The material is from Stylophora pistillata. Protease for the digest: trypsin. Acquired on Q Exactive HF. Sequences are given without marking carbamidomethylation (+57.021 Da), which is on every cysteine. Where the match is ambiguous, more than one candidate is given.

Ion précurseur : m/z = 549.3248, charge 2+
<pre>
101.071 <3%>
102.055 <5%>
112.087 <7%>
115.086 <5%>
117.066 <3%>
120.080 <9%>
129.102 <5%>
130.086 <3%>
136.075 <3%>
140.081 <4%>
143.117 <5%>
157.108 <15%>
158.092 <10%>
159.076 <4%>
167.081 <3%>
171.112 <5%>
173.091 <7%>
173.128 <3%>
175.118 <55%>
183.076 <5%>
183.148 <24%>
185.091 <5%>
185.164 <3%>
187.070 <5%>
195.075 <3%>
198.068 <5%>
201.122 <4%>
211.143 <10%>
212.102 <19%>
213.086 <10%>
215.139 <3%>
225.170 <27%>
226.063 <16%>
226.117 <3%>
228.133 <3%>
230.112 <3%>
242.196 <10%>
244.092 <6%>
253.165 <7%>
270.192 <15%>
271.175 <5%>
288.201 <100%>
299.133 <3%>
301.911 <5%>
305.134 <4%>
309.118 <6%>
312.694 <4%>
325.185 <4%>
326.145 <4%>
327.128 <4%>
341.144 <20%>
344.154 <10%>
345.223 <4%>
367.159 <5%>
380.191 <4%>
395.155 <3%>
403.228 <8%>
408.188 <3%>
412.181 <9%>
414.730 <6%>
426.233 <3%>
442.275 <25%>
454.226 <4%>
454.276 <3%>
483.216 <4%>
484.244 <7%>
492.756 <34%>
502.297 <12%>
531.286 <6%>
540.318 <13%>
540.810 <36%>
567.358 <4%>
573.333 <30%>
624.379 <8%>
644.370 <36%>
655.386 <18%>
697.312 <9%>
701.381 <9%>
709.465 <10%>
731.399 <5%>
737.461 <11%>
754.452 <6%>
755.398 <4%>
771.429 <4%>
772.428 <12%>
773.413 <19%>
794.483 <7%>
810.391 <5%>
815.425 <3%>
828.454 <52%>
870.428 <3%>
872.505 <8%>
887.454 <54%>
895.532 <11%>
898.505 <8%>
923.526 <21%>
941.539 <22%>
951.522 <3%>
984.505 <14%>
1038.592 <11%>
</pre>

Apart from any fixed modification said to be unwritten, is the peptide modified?
No, none.

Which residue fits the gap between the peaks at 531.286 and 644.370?
Observed 113.084, residue mass 113.084, matched to leucine or isoleucine (L/I).

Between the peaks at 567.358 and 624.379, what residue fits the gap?
The separation is 57.021, consistent with glycine (G) at residue mass 57.021.

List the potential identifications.
RIPSIGIGER
ID confidence: 99%

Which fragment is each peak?
* 175.118 = y1
* 828.454 = y8
* 644.370 = y6
* 540.810 = precursor-NH3++
* 941.539 = y9
* 923.526 = b9
* 157.108 = y1-H2O
* 270.192 = b2
* 540.318 = precursor-H2O++
* 737.461 = b7
* 895.532 = a9
* 158.092 = y1-NH3
* 709.465 = a7
* 242.196 = a2
* 344.154 = y3-NH3
* 624.379 = b6
* 794.483 = b8
* 253.165 = b2-NH3
* 112.087 = R-NH3 immonium
* 414.730 = y8++
* 531.286 = y5
* 731.399 = y7
* 102.055 = E immonium
* 567.358 = b5
* 312.694 = b6++
* 228.133 = internal GIG
* 454.276 = b4

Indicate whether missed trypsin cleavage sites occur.
The missed-cleavage count is 1, with no cut after R1.